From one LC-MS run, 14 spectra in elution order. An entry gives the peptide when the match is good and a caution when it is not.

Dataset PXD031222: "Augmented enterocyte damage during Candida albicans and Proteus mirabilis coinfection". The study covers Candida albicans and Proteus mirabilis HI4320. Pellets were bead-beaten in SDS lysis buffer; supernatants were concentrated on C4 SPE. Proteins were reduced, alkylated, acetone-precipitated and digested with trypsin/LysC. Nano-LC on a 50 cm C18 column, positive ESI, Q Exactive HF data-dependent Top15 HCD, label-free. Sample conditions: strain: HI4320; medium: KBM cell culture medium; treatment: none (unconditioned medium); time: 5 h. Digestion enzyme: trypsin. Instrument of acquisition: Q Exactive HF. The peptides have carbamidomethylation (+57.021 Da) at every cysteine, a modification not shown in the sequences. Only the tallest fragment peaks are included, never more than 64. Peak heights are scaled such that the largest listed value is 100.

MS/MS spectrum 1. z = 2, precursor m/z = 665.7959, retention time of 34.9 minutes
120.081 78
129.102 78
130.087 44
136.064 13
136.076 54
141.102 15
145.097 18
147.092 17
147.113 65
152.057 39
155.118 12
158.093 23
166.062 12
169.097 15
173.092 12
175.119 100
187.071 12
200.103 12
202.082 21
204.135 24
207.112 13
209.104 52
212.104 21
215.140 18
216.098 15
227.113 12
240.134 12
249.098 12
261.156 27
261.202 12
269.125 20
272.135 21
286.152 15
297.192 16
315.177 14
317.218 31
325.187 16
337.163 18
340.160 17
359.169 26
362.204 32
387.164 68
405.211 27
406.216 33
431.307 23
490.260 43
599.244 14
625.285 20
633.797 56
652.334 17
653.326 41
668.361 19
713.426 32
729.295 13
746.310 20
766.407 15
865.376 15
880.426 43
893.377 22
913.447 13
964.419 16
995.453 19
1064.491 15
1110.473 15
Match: RDDM(+15.99)EFFAQR
Posterior probability: 90%
Peak labels:
y1 175.12
immonium F 120.08
b3 387.16
precursor-64^2 633.80
y7-64 880.43
a3 359.17
y1-17 158.09
b7-64 893.38
b2 272.14
b6-64 746.31
y5 668.36
y8-64 995.45
b8-64 964.42
y2-17 286.15
b5-64 599.24
Likely also present: AHQTTIM(+15.99)GNTCLYGATGGK [z=3] - y1 147.11, y2 204.14, b2 209.10, y3 261.16, b3 337.16, y4 362.20, y6 490.26, y7 653.33, y8 766.41

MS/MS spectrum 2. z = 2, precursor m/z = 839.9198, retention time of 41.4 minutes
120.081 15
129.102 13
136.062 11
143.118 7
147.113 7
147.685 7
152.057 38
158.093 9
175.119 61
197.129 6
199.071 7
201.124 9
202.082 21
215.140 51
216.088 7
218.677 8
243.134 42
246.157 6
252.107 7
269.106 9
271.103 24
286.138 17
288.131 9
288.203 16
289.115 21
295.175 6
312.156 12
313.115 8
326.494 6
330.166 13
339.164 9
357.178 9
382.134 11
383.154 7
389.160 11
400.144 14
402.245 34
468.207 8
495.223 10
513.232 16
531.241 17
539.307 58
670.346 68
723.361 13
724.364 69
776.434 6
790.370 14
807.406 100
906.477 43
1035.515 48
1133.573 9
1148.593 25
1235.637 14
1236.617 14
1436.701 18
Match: IESNSLEVHMHNLR
Posterior probability: 99%
Peak labels:
y6 807.41
y5 670.35
y1 175.12
y4 539.31
a2 215.14
y8 1035.52
y7 906.48
b2 243.13
y3 402.25
y9 1148.59
internal SNS-18 271.10
internal SNS 289.12
internal SN 202.08
y12 1436.70
b5 531.24
b5-18 513.23
y2 288.20
y6-17 790.37
y10 1235.64
b3 330.17
b3-18 312.16
internal SL 201.12
internal HM 269.11
y1-17 158.09
internal HN 252.11

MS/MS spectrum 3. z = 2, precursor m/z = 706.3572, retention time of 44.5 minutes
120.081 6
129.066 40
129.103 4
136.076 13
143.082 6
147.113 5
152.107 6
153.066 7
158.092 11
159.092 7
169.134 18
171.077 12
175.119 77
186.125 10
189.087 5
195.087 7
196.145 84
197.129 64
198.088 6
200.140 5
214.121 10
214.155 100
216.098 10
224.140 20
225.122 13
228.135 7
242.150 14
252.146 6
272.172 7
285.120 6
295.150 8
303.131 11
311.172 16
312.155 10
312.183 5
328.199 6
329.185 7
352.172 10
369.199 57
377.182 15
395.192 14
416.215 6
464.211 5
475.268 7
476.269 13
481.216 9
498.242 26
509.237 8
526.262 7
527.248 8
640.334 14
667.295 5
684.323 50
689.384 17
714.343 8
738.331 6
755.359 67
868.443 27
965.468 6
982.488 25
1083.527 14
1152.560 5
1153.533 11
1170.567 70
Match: QISTNLAWEGHR
Posterior probability: 99%
Peak labels:
a2 214.16
y1 175.12
y10 1170.57
y6 755.36
y3 369.20
y5 684.32
y7 868.44
y4 498.24
y8 982.49
b2-18 224.14
b3-18 311.17
b2 242.15
b6-17 640.33
y9 1083.53
b2-17 225.12
internal ST-18 171.08
y1-17 158.09
internal STN 303.13
y10-17 1153.53
internal TN 216.10
b3-17 312.16
y3-17 352.17
y4-17 481.22
b5-17 527.25
y2-17 295.15
b3 329.19
immonium W 159.09
b5-18 526.26
internal GH 195.09
internal NL 228.14
internal STN-18 285.12
y8-17 965.47
internal TN-18 198.09
y6-17 738.33
internal ISTN 416.22
y5-17 667.30
internal NL-28 200.14
internal ST 189.09
y10-18 1152.56

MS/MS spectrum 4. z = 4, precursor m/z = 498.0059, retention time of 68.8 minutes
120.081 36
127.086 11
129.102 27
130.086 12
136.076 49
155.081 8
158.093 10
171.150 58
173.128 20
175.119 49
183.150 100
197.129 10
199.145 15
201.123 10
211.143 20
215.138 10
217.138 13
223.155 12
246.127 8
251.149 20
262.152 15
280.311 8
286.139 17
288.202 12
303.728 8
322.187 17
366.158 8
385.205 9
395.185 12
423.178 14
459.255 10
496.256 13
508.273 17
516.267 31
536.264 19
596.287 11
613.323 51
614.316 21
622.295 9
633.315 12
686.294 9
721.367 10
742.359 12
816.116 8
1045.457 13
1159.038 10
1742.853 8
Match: VVPIGPMHITSDEPGHFR
Posterior probability: 90%
Peak labels:
a2 171.15
y5 613.32
y1 175.12
immonium F 120.08
y4 516.27
y2 322.19
b2 199.15
internal GPMH 423.18
y9 1045.46
internal PIGPM 496.26
y6 742.36
internal PIGPMH 633.32
y5-17 596.29
y3 459.26
y1-17 158.09
internal PMH 366.16

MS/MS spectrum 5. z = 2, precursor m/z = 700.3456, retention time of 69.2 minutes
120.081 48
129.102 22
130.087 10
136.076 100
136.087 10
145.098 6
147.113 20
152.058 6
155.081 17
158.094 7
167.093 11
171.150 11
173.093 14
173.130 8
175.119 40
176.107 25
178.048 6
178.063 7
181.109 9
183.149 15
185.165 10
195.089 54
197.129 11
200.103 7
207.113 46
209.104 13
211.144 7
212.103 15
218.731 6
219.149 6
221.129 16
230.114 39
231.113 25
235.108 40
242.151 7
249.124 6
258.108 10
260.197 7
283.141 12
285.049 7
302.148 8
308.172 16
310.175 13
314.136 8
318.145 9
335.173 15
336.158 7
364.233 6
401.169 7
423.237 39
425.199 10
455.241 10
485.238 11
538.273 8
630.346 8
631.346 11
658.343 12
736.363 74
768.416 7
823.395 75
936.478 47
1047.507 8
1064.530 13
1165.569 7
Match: YATQLSPTDFTR
Posterior probability: 99%
Peak labels:
immonium Y 136.08
y7 823.40
y6 736.36
immonium F 120.08
y8 936.48
a2 207.11
y1 175.12
b2 235.11
internal TQ 230.11
y3 423.24
internal FT-18 231.11
internal AT-18 155.08
internal FT-28 221.13
internal TQ-18 212.10
internal AT 173.09
y9 1064.53
b3-18 318.15
y9-17 1047.51
internal PTD 314.14
y4 538.27
y1-17 158.09
b3 336.16
internal QL 242.15
y10 1165.57
internal SPTD 401.17
internal FT 249.12
internal AT-28 145.10

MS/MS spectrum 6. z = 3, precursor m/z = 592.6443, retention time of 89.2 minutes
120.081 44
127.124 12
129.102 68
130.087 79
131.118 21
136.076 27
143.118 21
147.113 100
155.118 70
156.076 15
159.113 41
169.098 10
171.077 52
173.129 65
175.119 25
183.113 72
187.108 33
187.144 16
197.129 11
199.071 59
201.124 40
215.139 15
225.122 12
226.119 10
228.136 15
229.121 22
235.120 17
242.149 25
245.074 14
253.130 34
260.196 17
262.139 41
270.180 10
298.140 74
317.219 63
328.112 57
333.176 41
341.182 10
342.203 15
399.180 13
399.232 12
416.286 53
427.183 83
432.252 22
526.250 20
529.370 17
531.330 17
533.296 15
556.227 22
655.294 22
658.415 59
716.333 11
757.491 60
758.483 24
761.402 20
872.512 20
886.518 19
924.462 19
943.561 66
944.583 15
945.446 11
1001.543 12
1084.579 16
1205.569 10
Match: VSITGLGSHYIDTVADK
Posterior probability: 99%
Peak labels:
y1 147.11
y1-17 130.09
y1-18 129.10
y2 262.14
y3 333.18
a2 159.11
b2 187.11
immonium Y 136.08
y4 432.25
y7 761.40
y8 924.46
internal GLG 228.14
y5 533.30
y11 1205.57
b2-18 169.10

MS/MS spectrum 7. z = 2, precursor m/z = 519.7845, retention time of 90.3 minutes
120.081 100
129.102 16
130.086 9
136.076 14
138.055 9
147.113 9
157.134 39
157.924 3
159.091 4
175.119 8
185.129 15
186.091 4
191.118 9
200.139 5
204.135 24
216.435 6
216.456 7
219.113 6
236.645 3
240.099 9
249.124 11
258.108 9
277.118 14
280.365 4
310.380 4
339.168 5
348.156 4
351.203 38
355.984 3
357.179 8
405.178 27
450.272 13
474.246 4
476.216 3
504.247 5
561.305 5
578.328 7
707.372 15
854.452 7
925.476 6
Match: LAFEQVFGK
Posterior probability: 99%
Peak labels:
immonium F 120.08
a2 157.13
y3 351.20
internal FEQ 405.18
y2 204.14
y1-18 129.10
b2 185.13
y6 707.37
internal FE 277.12
y4 450.27
internal FE-28 249.12
y1-17 130.09
internal EQ 258.11
y1 147.11
internal AF-28 191.12
internal EQ-18 240.10
internal EQV 357.18
y5 578.33
internal AF 219.11
y8 925.48
internal FEQV 504.25
internal EQV-18 339.17
y5-17 561.31
internal AFE 348.16
internal AFEQ 476.22

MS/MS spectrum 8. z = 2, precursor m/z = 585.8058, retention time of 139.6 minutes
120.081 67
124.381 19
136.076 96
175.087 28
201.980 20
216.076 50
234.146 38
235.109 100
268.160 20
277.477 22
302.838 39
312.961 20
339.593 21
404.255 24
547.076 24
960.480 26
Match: DFYEVLGLSK
Posterior probability: 60%
Peak labels:
a2 235.11
immonium Y 136.08
immonium F 120.08
y2 234.15
y4 404.26

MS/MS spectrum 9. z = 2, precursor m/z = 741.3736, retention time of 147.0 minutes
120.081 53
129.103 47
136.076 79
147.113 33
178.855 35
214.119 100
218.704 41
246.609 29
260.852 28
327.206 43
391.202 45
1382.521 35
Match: VNLLEYIDMPM(+15.99)K
Posterior probability: 85%
Peak labels:
b2 214.12
immonium Y 136.08
y1-18 129.10
y3 391.20
b3 327.21
y1 147.11

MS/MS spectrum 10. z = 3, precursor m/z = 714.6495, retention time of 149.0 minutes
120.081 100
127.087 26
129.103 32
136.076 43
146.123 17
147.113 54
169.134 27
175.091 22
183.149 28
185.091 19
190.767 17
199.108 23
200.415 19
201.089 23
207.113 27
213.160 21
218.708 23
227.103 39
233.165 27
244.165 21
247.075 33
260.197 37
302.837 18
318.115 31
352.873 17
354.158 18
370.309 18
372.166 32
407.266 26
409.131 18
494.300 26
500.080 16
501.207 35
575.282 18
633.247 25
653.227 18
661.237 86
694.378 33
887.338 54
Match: SFHECPEIAMDMAESFIK
Posterior probability: 99%
Peak labels:
immonium F 120.08
b5 661.24
b7 887.34
y1 147.11
internal PE 227.10
y2 260.20
b4 501.21
internal MD 247.08
y6 694.38
b3 372.17
y1-18 129.10
a2 207.11
y4 494.30
y3 407.27
a5 633.25
internal PE-28 199.11
internal AE 201.09
b3-18 354.16

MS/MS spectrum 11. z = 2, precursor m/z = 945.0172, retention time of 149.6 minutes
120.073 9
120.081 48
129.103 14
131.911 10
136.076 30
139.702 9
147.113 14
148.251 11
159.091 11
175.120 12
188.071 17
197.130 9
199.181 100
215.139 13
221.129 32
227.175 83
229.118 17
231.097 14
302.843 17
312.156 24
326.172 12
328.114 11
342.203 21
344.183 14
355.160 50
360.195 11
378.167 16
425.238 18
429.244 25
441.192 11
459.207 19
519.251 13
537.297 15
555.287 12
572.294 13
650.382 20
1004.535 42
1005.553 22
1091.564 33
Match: ILLDTELSPEQLNYLK
Posterior probability: 90%
Peak labels:
a2 199.18
b2 227.18
internal PEQ 355.16
y8 1004.54
y9 1091.56
immonium Y 136.08
y5 650.38
internal LDTE 459.21
y4 537.30
y1-18 129.10
y1 147.11
internal QLNY 519.25

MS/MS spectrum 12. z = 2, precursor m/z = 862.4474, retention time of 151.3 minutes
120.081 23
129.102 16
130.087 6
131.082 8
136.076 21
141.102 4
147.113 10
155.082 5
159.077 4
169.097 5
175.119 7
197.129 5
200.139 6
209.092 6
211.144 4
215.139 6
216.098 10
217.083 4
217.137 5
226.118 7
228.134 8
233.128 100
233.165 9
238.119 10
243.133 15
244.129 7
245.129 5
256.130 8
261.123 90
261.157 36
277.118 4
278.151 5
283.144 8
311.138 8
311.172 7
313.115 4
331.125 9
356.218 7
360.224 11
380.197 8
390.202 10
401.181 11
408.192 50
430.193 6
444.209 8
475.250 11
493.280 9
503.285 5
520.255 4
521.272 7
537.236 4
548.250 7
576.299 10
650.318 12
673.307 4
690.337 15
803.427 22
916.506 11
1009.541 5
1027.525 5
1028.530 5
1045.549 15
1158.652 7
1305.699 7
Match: SAPYFIEILNTDVNK
Posterior probability: 99%
Peak labels:
internal PYF 408.19
y2 261.16
immonium F 120.08
y7 803.43
immonium Y 136.08
y1-18 129.10
y9 1045.55
y6 690.34
internal PYFIE 650.32
y3 360.22
b4-18 401.18
y8 916.51
y4 475.25
internal FIE 390.20
b3-18 238.12
y1 147.11
y5 576.30
internal NTD 331.13
a3 228.13
b3 256.13
internal LNTD 444.21
a2 131.08
internal PYFI 521.27
y10 1158.65
y11 1305.70
b5-18 548.25
y2-17 244.13
internal IEI 356.22
y1-17 130.09
internal NTDV 430.19
y9-17 1028.53
internal FIEI 503.29
y6-17 673.31
b2 159.08
internal NTD-18 313.12

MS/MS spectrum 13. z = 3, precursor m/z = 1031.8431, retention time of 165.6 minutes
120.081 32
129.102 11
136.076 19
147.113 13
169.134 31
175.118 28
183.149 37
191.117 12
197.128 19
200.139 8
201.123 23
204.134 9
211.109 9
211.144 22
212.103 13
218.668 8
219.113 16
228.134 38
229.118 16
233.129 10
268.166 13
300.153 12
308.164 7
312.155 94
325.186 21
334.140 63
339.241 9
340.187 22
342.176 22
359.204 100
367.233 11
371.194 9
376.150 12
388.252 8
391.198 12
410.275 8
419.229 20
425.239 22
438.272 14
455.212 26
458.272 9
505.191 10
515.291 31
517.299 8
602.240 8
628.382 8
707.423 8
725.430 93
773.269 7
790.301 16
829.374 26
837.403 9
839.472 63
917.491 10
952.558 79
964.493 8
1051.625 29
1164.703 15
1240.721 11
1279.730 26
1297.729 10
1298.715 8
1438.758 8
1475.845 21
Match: INPIEDM(+15.99)PYDENGNPVDLVLNPLGVPSR
Posterior probability: 99%
Peak labels:
y3 359.20
internal PVD 312.16
y7 725.43
y9 952.56
y8 839.47
b2 228.13
internal PI-28 183.15
internal PV-28 169.13
y5 515.29
y10 1051.63
y1 175.12
b7 829.37
y12 1279.73
internal PIED 455.21
internal DL-28 201.12
internal PIE 340.19
internal PVDL 425.24
y3-17 342.18
internal PI 211.14
b3 325.19
y14 1475.85
immonium Y 136.08
internal PV 197.13
internal DL 229.12
y11 1164.70
b4 438.27
internal PLG 268.17
internal NP 212.10
internal PYD 376.15
internal PLGV 367.23
internal PYDE 505.19
y4 458.27
b2-17 211.11
y7-18 707.42
a4 410.28
y6 628.38
a2 200.14
b3-17 308.16

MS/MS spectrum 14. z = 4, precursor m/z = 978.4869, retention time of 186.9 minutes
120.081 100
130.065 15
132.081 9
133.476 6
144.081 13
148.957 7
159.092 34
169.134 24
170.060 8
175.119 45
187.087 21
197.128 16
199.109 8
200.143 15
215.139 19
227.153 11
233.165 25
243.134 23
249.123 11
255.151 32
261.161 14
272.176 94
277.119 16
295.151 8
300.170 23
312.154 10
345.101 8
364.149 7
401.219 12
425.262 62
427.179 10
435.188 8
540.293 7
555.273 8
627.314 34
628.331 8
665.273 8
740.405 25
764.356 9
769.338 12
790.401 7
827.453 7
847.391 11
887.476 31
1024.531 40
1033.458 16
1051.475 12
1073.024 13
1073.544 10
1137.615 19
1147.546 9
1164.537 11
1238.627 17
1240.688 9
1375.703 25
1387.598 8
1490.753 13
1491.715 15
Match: WITTDFAESLLEFITPVDDNIDHTLHFLSDLHR
Posterior probability: 90%
Peak labels:
immonium F 120.08
a2 272.18
y3 425.26
y1 175.12
y8 1024.53
y5 627.31
immonium W 159.09
y7 887.48
internal FI-28 233.17
y6 740.41
y11 1375.70
internal PV-28 169.13
b2 300.17
internal LE 243.13
y9 1137.62
internal IT 215.14
internal PV 197.13
b9-18 1033.46
internal EF 277.12
internal FI 261.16
y12 1490.75
b3 401.22
b9 1051.48
internal EF-28 249.12
internal PVDD 427.18
internal PVD 312.15
b6 764.36
internal TP 199.11
y2-17 295.15
internal DDN 345.10
internal TDFA 435.19
y4 540.29
internal TDF 364.15